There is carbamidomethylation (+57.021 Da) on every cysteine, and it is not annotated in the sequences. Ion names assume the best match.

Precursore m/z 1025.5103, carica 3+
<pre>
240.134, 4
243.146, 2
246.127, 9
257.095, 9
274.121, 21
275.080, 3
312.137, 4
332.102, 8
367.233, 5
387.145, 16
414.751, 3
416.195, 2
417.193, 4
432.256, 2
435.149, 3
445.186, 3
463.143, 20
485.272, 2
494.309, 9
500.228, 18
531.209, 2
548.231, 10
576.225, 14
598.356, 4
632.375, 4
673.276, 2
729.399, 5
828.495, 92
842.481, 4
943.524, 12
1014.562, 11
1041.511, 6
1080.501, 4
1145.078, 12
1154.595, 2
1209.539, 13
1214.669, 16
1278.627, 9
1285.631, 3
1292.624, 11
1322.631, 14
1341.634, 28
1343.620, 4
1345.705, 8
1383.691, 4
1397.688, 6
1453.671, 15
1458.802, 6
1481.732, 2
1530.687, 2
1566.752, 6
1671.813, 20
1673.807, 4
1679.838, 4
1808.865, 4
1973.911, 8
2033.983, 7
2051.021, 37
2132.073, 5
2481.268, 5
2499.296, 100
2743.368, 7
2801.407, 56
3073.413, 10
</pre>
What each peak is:
432.26 y3 +REK
632.38 y5 +SI
828.50 y7 +PV
414.75 y7^2
943.52 y8 +D
1014.56 y9 +A
1214.67 y11 +SL
1345.71 y12 +M
1458.80 y13 +I
2033.98 y18
1145.08 y21^2 +GVV
2499.30 y23 +PI
2801.41 y27
274.12 b2 +IC
445.19 b5 +GGG
576.23 b6 +M
673.28 b7 +P
1041.51 b11
2481.27 y23-H2O
246.13 a2
417.19 a5
548.23 a6
275.08 int CGG
332.10 int CGGG
367.23 int PIGV
416.20 int GVVC
Best hit: ICGGGMPIGVVCGDKDIMSLADPVSIREK, firm
Mods: only the fixed ones; Formula: C129H220N36O42S4; Calculated mass: 3073.5069 Da; Mass error: +0.7 ppm; Cleavages seen: 14 of 28; Taxon: Nitrososphaera viennensis; Residues the ladder does not order: I1-C2, G9-V11, C12-D16, S19-L20, P23-V24, S25-I26, R27-K29

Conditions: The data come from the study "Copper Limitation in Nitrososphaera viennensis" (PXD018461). Origin (species): Nitrososphaera viennensis EN76. The sample: strain: EN76; material: cells; treatment: copper limitation (TETA chelator); time: 13 days; extract: TRIzol protein extract. The proteins were cleaved with trypsin. The measurements were made on Q Exactive Plus. Multiply charged fragments may be listed at their singly charged m/z, since the data were charge-deconvoluted.